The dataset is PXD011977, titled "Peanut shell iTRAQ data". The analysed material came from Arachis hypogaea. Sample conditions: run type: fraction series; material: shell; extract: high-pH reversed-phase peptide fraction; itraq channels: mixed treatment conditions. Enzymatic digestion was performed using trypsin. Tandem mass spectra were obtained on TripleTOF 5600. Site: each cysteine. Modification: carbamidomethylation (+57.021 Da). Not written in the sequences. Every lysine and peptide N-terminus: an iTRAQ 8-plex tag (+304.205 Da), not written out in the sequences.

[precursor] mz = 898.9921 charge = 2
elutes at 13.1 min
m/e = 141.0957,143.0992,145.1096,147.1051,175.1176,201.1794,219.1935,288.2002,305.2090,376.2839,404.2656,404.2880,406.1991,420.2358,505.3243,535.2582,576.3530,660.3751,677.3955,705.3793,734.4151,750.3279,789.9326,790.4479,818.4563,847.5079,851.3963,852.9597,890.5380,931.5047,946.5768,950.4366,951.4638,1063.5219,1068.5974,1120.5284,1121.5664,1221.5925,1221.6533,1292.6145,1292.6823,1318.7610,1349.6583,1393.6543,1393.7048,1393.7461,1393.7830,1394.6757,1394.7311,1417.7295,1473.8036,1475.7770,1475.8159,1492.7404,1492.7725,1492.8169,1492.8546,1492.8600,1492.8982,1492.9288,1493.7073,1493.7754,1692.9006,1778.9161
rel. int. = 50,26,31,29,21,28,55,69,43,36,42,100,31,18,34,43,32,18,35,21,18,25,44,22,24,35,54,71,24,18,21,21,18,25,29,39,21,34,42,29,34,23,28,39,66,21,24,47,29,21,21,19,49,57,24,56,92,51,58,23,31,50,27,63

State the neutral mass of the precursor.
1795.970 Da, calculated as (m/z − 1.00728) × 2.

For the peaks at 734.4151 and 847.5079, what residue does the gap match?
Gap of 113.0928 observed, consistent with residue mass 113.0841 for leucine or isoleucine (L/I).

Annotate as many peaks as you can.
* 175.1176 = y1
* 305.2090 = whole tag
* 376.2839 = a1
* 406.1991 = y4
* 505.3243 = b2
* 576.3530 = b3
* 677.3955 = b4
* 734.4151 = b5
* 750.3279 = y8
* 847.5079 = b6
* 946.5768 = b7
* 950.4366 = y10
* 1063.5219 = y11
* 1120.5284 = y12
* 1221.5925 = y13
* 1292.6145 = y14
* 1393.6543 = y15

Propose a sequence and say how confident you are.
VTATGIVTGGTEGSSR (0.90)